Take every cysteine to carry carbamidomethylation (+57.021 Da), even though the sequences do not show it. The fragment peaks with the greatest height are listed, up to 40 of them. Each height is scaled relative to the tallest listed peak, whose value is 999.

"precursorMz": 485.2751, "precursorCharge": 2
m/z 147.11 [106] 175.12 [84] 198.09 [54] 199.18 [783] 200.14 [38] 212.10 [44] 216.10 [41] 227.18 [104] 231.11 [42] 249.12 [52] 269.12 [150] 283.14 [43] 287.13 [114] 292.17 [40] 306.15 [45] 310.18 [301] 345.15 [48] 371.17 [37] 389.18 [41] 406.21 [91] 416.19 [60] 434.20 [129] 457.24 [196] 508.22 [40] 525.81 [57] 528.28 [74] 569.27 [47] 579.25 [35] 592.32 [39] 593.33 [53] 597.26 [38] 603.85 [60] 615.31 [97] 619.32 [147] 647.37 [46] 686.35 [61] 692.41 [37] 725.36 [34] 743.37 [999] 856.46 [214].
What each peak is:
147.11  y1+ +K
310.18  y2+ +Y
457.24  y3+ +F
528.28  y4+ +A
615.31  y5+ +S
686.35  y6+ +A
743.37  y7+ +G
856.46  y8+ +I
227.18  b2+ +II
292.17  y2-H2O+
725.36  y7-H2O+
199.18  a2+
198.09  internal-GAS-H2O
216.10  internal-GAS
287.13  internal-GASA
306.15  internal-SAF
Best candidate: IIGASAFYK
P(correct): 0.99
Competing matches: nothing close
Intensity explained: 69%; Cleavages seen: 8 of 8; Residues the ladder does not order: none

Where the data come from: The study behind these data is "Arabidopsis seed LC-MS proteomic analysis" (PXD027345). Sample origin: Arabidopsis thaliana. Freeze-dried seeds extracted in Tris/sucrose/KCl/MgCl2 buffer with cycloheximide and chloramphenicol; chloroform/methanol precipitation; tryptic digest; Oasis HLB SPE cleanup; nanoAcquity 2-D UPLC coupled to Q Exactive HF. Sample conditions: strain: Columbia-0; material: germinating seeds; genotype: wild type; extract: total protein, chloroform/methanol precipitation, tryptic digest. Proteins were subjected to digestion with trypsin. Mass spectrometer Q Exactive HF, fragmentation HCD.